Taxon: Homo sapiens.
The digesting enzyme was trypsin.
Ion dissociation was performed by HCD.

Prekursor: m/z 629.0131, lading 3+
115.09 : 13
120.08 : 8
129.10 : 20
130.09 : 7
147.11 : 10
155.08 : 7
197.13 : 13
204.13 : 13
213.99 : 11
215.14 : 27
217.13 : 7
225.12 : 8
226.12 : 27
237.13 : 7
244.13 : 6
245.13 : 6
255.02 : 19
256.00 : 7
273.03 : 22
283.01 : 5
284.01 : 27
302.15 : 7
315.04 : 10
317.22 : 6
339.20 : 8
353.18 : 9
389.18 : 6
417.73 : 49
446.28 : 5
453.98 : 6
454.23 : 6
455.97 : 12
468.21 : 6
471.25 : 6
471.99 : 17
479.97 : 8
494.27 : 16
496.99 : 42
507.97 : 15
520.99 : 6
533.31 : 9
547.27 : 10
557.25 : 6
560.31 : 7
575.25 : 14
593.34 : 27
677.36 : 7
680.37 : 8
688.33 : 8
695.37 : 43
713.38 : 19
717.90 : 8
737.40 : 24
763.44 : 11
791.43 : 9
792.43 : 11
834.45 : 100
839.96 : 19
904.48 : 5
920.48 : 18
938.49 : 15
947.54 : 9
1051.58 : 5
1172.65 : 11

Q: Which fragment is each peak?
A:
ion	m/z
y(1) +K	147.11
y(3) +WI	446.28
y(4) +S	533.31
y(5) +F	680.37
y(6) +G	737.40
y(7) +P	834.45
y(7)(2+)	417.73
y(8) +L	947.54
y(10) +PQ	1172.65
b(6)	713.38
b(8) +PQ	938.49
b(9) +L	1051.58
y(1)-18	129.10
y(1)-17	130.09
b(2)-18	225.12
b(3)-18	353.18
b(4)-18	468.21
b(6)-18	695.37
b(7)-18	792.43
b(8)-18	920.48
a(2)	215.14
int PG	155.08
int VP	197.13
int PQ	226.12
int DK	244.13
int PGF	302.15
int PQL	339.20
int PGFS	389.18
int QDKV	471.25
F immonium	120.08

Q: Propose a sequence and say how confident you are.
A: ELQDKVPQLPGFSWIK
P(correct): 99%

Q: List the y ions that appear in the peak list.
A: y1, y3, y4, y5, y6, y7, y8 and y10.